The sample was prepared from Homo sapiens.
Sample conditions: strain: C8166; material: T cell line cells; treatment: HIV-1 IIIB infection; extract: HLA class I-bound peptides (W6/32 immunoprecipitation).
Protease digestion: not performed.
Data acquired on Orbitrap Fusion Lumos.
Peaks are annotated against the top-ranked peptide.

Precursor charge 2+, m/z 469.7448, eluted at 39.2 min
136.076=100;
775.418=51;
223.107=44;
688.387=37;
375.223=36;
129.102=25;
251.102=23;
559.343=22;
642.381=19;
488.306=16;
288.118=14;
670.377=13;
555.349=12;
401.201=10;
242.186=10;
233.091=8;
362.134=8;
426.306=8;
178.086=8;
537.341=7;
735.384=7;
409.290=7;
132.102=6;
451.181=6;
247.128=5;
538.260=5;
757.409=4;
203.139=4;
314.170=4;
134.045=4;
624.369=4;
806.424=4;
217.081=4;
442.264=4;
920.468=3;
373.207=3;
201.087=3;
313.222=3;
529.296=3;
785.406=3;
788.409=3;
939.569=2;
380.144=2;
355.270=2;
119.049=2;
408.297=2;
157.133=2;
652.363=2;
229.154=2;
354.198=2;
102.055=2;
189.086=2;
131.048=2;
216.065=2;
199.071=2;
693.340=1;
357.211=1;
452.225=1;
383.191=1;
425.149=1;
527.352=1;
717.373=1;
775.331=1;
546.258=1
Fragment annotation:
  134.045 y(1)+ +D
  247.128 y(2)+ +L
  375.223 y(3)+ +K
  488.306 y(4)+ +I
  559.343 y(5)+ +A
  688.387 y(6)+ +E
  775.418 y(7)+ +S
  251.102 b(2)+ +YS
  380.144 b(3)+ +E
  451.181 b(4)+ +A
  357.211 y(3)-H2O+
  670.377 y(6)-H2O+
  757.409 y(7)-H2O+
  233.091 b(2)-H2O+
  362.134 b(3)-H2O+
  546.258 b(5)-H2O+
  788.409 b(7)-NH3+
  223.107 a(2)+
  189.086 internal SE-CO
  199.071 internal SE-H2O
  201.087 internal EA
  217.081 internal SE
  242.186 internal IK
  288.118 internal SEA
  313.222 internal AIK
  314.170 internal EAI
  355.270 internal IKL
  401.201 internal SEAI
  426.306 internal AIKL
  442.264 internal EAIK
  102.055 immonium E
  136.076 immonium Y
Suggested sequence: YSEAIKLD - 99%
Monoisotopic mass: 937.4757 Da; Matched intensity: 76%; Bond coverage: 7 of 7; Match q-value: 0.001; Species: Homo sapiens; Order taken from the database: none